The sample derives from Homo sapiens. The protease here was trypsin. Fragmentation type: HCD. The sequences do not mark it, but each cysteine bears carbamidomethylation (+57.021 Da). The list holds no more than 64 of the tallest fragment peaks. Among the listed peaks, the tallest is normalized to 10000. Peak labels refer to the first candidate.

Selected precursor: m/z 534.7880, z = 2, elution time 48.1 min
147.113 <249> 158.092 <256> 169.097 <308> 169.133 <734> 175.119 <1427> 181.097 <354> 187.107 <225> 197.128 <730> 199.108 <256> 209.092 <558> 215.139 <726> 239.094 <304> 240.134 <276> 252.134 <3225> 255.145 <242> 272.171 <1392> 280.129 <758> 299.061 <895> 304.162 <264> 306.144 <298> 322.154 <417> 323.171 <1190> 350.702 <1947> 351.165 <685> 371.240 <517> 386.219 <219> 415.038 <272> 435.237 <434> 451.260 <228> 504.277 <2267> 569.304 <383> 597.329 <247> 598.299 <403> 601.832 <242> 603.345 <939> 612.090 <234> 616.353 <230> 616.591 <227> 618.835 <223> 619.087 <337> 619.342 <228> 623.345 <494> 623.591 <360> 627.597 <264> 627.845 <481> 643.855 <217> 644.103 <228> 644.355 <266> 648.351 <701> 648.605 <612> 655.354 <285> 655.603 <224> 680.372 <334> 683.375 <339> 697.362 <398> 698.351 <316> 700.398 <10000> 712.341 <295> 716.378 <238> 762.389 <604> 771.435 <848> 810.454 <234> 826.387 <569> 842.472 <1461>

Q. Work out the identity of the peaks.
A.
y1 +R 175.119
y2 +Q[+0.9840] 304.162
y4 +SI 504.277
y5 +V 603.345
y6 +P 700.398
y6 2+ 350.702
y7 +A 771.435
y7 2+ 386.219
y8 +A 842.472
y1-NH3 158.092
y6-NH3 683.375
b2-H2O 209.092
b3-H2O 280.129
b4-H2O 351.165
a2 199.108
internal PA 169.097
internal PV-CO 169.133
internal VS 187.107
internal PV 197.128
internal PAA 240.134

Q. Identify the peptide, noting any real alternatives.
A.
1. EPAAPVSIQ[+0.9840]R - near certain, 99%

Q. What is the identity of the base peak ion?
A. m/z 700.398 is labelled y6, which refers to the last 6 residues (PVSIQR), charge 1+.